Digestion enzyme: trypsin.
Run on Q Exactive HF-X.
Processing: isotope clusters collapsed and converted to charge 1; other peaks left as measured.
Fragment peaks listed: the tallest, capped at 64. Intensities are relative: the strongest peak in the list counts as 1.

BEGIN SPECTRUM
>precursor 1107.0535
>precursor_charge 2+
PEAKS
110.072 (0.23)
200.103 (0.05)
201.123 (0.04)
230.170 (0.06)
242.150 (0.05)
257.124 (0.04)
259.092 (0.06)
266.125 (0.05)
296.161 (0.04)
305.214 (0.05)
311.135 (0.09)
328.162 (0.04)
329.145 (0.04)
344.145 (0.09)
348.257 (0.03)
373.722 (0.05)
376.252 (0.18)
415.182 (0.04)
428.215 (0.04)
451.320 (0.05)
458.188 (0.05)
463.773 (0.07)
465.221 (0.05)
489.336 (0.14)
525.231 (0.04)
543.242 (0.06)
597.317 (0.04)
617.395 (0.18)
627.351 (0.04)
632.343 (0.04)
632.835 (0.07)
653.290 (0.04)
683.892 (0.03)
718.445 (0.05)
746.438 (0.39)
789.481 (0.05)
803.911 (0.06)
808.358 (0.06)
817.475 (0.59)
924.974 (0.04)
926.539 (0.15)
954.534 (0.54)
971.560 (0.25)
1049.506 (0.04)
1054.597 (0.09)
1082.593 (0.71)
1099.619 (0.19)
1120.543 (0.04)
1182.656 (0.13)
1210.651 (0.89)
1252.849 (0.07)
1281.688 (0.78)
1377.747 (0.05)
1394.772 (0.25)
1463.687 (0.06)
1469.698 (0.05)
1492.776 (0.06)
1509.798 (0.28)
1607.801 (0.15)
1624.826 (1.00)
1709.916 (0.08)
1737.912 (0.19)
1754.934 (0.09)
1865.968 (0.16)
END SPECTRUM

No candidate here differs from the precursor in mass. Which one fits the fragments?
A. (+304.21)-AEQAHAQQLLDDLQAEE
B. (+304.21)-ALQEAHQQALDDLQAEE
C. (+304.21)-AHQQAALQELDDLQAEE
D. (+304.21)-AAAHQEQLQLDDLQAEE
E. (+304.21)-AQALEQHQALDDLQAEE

Best fit: B
Matched b and y ions stand at 7 for A, 14 for B, 7 for C, 7 for D and 10 for E.

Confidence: 0.99
Assigned peaks: imm(H) (110.072); int(QA) (200.103); int(LQ) (242.150); int(QQ) (257.124); y2-H2O (259.092); int(HQ) (266.125); whole tag (305.214); int(QEA-H2O) (311.135); int(QQA) (328.162); int(QEA) (329.145); int(LDD) (344.145); a1 (348.257); b1 (376.252); int(ALDD) (415.182); int(QALD) (428.215); y4-H2O (458.188); int(AHQQ) (465.221); b2 (489.336); b8-NH3++ (597.317); b3 (617.395); b9-H2O++ (632.343); b9-NH3++ (632.835); a4 (718.445); b4 (746.438); a5 (789.481); b12-H2O++ (803.911); b5 (817.475); b14-NH3++ (924.974); a6 (926.539); b6 (954.534); a7 (1054.597); b7 (1082.593); a8 (1182.656); b8 (1210.651); b9 (1281.688); b10-NH3 (1377.747); b10 (1394.772); b11-NH3 (1492.776); b11 (1509.798); b12-NH3 (1607.801); b12 (1624.826); a13 (1709.916); b13 (1737.912); b14 (1865.968)